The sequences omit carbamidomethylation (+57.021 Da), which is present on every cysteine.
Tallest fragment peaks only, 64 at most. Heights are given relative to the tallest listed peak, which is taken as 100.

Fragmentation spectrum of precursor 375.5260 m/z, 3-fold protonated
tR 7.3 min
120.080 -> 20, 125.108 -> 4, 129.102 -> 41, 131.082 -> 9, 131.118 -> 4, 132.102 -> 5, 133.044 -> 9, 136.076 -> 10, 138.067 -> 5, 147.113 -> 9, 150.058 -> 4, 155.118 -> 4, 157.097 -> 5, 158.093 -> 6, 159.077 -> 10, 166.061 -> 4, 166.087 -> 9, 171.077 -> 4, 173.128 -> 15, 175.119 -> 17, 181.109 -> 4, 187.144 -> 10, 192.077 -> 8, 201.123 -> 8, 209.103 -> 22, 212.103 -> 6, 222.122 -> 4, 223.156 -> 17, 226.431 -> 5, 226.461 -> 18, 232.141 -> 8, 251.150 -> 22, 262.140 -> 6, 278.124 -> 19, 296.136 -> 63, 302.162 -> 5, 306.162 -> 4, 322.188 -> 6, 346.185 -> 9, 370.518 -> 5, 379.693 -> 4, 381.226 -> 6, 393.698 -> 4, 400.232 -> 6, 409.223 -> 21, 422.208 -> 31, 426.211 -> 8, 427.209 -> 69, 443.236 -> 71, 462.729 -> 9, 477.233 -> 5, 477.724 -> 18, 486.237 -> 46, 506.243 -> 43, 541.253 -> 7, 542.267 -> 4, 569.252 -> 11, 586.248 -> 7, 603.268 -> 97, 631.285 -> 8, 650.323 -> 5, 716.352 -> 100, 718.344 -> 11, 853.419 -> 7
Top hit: LSAHLCPNGR [very strong]
Elemental formula: C46H77N17O14S | Explained intensity: 66% | Bond coverage: 9 of 9 | Source protein: Fibrillin-1 (FBN1, P35555) | Taxon: Homo sapiens | Observed mass: 1123.556 Da | Cleavage: one end was not made by the enzyme | Residues whose order the peaks leave open: none
Peak annotations: internal SA-CO (131.082), immonium C(cam) (133.044), y1-NH3 (158.093), internal SA (159.077), a2 (173.128), y1 (175.119), internal AH-CO (181.109), b2 (201.123), internal AH (209.103), internal PN (212.103), y4(2+) (222.122), internal HL-CO (223.156), y2 (232.141), internal HL (251.150), internal SAH-H2O (278.124), internal SAH (296.136), internal AHL (322.188), y3 (346.185), a4 (381.226), b4 (409.223), y4-NH3 (426.211), y7(2+) (427.209), y4 (443.236), y8(2+) (462.729), y9(2+) (506.243), y5 (603.268), y6 (716.352), y7 (853.419)

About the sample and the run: The sample is from Homo sapiens. The study develops injectable hydrogels from decellularized human placental extracellular matrix, with and without tannic acid crosslinking, for wound healing. Proteomics was used to characterise the protein content of the decellularized placental matrix; the runs form no compared groups. Conditions of this sample: material: decellularized placental extracellular matrix. Proteins were digested with trypsin. MS used: Orbitrap Exploris 480.